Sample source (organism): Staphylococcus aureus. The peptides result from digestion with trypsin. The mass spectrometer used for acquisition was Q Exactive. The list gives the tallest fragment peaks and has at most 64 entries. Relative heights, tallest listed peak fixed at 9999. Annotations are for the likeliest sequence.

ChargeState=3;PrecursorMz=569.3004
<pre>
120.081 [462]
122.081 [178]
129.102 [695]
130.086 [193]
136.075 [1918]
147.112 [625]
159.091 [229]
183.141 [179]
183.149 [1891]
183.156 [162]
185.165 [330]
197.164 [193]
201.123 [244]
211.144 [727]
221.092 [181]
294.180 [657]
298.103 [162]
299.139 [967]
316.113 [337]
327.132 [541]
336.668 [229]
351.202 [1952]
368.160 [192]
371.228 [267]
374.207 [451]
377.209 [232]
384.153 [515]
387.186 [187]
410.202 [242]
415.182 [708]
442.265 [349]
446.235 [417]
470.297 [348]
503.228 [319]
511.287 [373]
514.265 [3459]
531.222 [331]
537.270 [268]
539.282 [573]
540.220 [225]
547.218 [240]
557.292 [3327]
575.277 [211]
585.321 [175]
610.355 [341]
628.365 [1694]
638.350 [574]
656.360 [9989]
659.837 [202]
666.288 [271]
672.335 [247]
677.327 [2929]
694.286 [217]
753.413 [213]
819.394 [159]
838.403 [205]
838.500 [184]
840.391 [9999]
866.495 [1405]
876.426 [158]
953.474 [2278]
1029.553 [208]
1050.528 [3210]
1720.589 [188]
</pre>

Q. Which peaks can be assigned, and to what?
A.
  147.112 y1 +K
  294.180 y2 +F
  351.202 y3 +G
  514.265 y4 +Y
  677.327 y5 +Y
  840.391 y6 +Y
  953.474 y7 +I
  1050.528 y8 +P
  371.228 b3 +KIE
  442.265 b4 +A
  557.292 b5 +D
  656.360 b6 +V
  753.413 b7 +P
  377.209 b7++
  866.495 b8 +I
  1029.553 b9 +Y
  129.102 y1-H2O
  130.086 y1-NH3
  539.282 b5-H2O
  638.350 b6-H2O
  628.365 a6
  838.500 a8
  183.149 PI-CO internal
  211.144 PI internal
  221.092 YG internal
  298.103 EAD-H2O internal
  299.139 YY-CO internal
  316.113 EAD internal
  327.132 YY internal
  368.160 YGF internal
  374.207 PIY internal
  384.153 YYG internal
  415.182 EADV internal
  531.222 YYGF internal
  537.270 PIYY internal
  547.218 YYYG internal
  120.081 immonium F
  136.075 immonium Y

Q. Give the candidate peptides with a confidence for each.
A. KIEADVPIYYYGFK [confident]

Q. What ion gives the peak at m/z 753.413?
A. Peak m/z 753.413 -> b7: the first 7 residues (KIEADVP), charge 1+.

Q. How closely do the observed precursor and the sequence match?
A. The calculated m/z comes out at 569.2994, for an error of +1.8 ppm.

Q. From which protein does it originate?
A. UDP-N-acetylmuramate--L-alanine ligase (murC, O31211), residues 211 to 224; number of other genes with the same peptide: 1.

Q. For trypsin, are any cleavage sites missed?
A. 1 missed, following K1.